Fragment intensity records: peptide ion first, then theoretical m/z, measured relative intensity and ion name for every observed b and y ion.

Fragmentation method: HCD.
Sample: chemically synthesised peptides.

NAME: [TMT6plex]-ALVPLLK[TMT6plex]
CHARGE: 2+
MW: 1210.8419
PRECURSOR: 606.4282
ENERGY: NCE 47
MZ | I | label
:-: | :-: | :-:
301.207 | 100 | b1
376.276 | 33 | y1
414.291 | 93 | b2
489.360 | 21 | y2
513.360 | 30 | b3
602.444 | 6 | y3
610.413 | 2 | b4
699.497 | 29 | y4
723.497 | 2 | b5
798.565 | 2 | y5

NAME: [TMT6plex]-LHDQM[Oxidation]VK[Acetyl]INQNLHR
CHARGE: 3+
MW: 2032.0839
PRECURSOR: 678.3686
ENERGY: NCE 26
MZ | I | label
:-: | :-: | :-:
175.119 | 33 | y1
298.174 | 4 | b3^2
312.178 | 29 | y2
362.203 | 47 | b4^2
391.207 | 9 | y6^2
425.262 | 10 | y3
435.721 | 100 | b5^2
447.749 | 8 | y7^2
480.313 | 10 | b2
485.255 | 40 | b6^2
532.802 | 19 | y8^2
539.305 | 15 | y4
570.308 | 100 | b7^2
582.336 | 9 | y9^2
595.340 | 28 | b3
626.850 | 16 | b8^2
655.854 | 9 | y10^2
667.363 | 30 | y5
683.871 | 16 | b9^2
723.399 | 12 | b4
781.406 | 82 | y6
804.922 | 9 | b11^2
845.926 | 6 | y13^2
861.464 | 9 | b12^2
870.434 | 8 | b5
894.490 | 60 | y7
929.993 | 11 | b13^2
969.503 | 11 | b6
1064.596 | 41 | y8
1163.664 | 12 | y9

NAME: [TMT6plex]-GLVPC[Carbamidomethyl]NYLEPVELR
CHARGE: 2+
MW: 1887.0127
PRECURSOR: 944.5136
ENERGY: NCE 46
MZ | I | label
:-: | :-: | :-:
175.119 | 38 | y1
287.192 | 100 | b1
288.203 | 37 | y2
400.276 | 98 | b2
417.246 | 4 | y3
499.344 | 48 | b3
516.314 | 1 | y4
613.367 | 33 | y5
742.409 | 2 | y6
756.428 | 4 | b5
855.493 | 3 | y7
870.471 | 9 | b6
1018.557 | 2 | y8
1033.534 | 2 | b7
1132.600 | 2 | y9
1292.630 | 1 | y10
1389.683 | 4 | y11

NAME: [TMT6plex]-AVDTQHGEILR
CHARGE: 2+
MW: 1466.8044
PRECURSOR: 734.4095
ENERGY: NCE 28
MZ | I | label
:-: | :-: | :-:
175.119 | 29 | y1
301.207 | 30 | b1
400.276 | 16 | b2
401.287 | 23 | y3
469.748 | 7 | b7^2
515.303 | 100 | b3
534.270 | 29 | b8^2
534.775 | 10 | y9^2
587.351 | 8 | y5
590.812 | 21 | b9^2
647.354 | 21 | b10^2
724.410 | 13 | y6
744.409 | 12 | b5
852.469 | 10 | y7
881.468 | 9 | b6
953.516 | 84 | y8
1067.532 | 13 | b8
1068.543 | 28 | y9
1167.612 | 22 | y10
1293.700 | 16 | b10

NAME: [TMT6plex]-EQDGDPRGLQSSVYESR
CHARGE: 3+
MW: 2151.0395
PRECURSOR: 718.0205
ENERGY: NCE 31
MZ | I | label
:-: | :-: | :-:
175.119 | 1 | y1
262.151 | 4 | y2
602.298 | 3 | b3
689.857 | 100 | y12^2
774.347 | 51 | b5
945.955 | 2 | b15^2
1125.553 | 2 | y10

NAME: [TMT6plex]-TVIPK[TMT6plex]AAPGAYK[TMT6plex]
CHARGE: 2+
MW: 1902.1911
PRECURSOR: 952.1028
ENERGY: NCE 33
MZ | I | label
:-: | :-: | :-:
331.218 | 22 | b1
376.276 | 19 | y1
430.286 | 71 | b2
534.863 | 3 | b6^2
539.339 | 12 | y2
543.370 | 100 | b3
570.381 | 6 | b7^2
610.376 | 4 | y3
667.398 | 3 | y4
680.921 | 92 | y9^2
682.937 | 5 | b10^2
737.463 | 26 | y10^2
764.450 | 70 | y5
786.997 | 9 | y11^2
835.488 | 22 | y6
906.525 | 14 | y7
997.681 | 11 | b5
1068.718 | 13 | b6
1139.755 | 23 | b7
1263.782 | 4 | y8
1360.835 | 61 | y9
1364.867 | 4 | b10
1473.919 | 8 | y10
1527.930 | 2 | b11

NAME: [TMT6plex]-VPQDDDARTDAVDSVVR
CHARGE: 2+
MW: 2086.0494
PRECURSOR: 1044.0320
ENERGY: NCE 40
MZ | I | label
:-: | :-: | :-:
175.119 | 54 | y1
274.187 | 9 | y2
329.239 | 85 | b1
373.256 | 5 | y3
460.288 | 100 | y4
554.350 | 4 | b3
575.315 | 8 | y5
594.820 | 23 | y11^2
652.334 | 9 | y12^2
669.377 | 12 | b4
671.825 | 4 | b10^2
674.383 | 4 | y6
709.847 | 11 | y13^2
745.420 | 43 | y7
784.404 | 7 | b5
814.392 | 5 | b13^2
860.447 | 7 | y8
879.916 | 9 | y16^2
899.431 | 11 | b6
961.495 | 8 | y9
970.468 | 3 | b7
1342.644 | 5 | b10

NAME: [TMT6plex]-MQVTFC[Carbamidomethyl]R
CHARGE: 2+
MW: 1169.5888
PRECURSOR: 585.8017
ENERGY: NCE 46
MZ | I | label
:-: | :-: | :-:
175.119 | 62 | y1
335.150 | 25 | y2
361.211 | 56 | b1
482.218 | 11 | y3
489.269 | 100 | b2
583.266 | 10 | y4
588.338 | 40 | b3
682.334 | 6 | y5
689.385 | 22 | b4
810.393 | 6 | y6
836.454 | 3 | b5

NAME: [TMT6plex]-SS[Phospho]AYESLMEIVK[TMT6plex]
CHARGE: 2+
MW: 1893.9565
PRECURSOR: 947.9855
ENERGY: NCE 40
MZ | I | label
:-: | :-: | :-:
317.202 | 33 | b1
376.276 | 100 | y1
475.344 | 42 | y2
484.201 | 12 | b2
588.428 | 30 | y3
717.471 | 22 | y4
718.301 | 10 | b4
848.511 | 25 | y5
961.595 | 15 | y6
1048.627 | 18 | y7
1177.670 | 11 | y8

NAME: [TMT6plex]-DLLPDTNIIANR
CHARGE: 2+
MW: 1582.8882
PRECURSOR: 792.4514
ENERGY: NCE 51
MZ | I | label
:-: | :-: | :-:
175.119 | 18 | y1
289.162 | 3 | y2
345.197 | 100 | b1
360.199 | 4 | y3
458.281 | 36 | b2
473.283 | 3 | y4
571.365 | 29 | b3
586.367 | 1 | y5
700.410 | 1 | y6
783.445 | 9 | b5
801.458 | 5 | y7
884.493 | 1 | b6
998.536 | 2 | b7
1013.537 | 1 | y9